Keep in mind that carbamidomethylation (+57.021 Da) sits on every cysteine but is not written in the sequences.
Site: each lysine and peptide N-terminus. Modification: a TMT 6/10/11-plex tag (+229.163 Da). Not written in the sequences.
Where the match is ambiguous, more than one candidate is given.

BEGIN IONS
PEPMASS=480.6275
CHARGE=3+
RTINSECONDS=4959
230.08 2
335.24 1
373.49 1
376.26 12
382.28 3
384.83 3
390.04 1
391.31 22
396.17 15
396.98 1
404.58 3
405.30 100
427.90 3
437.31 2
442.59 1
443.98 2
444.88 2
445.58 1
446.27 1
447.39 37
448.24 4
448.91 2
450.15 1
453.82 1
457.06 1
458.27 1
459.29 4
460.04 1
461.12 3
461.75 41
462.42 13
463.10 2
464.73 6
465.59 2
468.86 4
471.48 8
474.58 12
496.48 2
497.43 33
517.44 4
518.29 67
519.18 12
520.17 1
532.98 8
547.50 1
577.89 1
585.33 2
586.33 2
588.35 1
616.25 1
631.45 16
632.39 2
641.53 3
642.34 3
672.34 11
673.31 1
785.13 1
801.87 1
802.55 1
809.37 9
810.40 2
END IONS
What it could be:
1. VQAGSHIAAK: almost certain, 99%
Calculated monoisotopic mass: 1438.8662 Da | Precursor error: -3.8 ppm | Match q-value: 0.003 | Termini: one end was not made by the enzyme | Order not shown by the fragments: V1-G4
Ion assignments: y1 at 376.26; y5(2+) at 384.83; b6-H2O(2+) at 396.17; b6(2+) at 405.30; y2 at 447.39; y2 isotope at 448.24; b7(2+) at 461.75; prec-H2O(3+) at 474.58; b8(2+) at 497.43; y3 at 518.29; y3 isotope at 519.18; b9(2+) at 532.98; b4 at 585.33; y4 at 631.45; y4 isotope at 632.39; b5 at 672.34; b5 isotope at 673.31; b6 at 809.37; b6 isotope at 810.40

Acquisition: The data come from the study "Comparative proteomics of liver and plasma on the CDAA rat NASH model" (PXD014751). Biological source: Rattus norvegicus. Recorded for this sample: strain: Han Wistar (RjHan:WI); time: 12 weeks on diet; diet: CDAA and CSAA animals mixed in one TMT plex. enzyme=trypsin. Peptides were fragmented with CID and the spectra were recorded on Orbitrap Fusion Lumos. Fragments were measured at unit resolution, so match them within 0.5 m/z.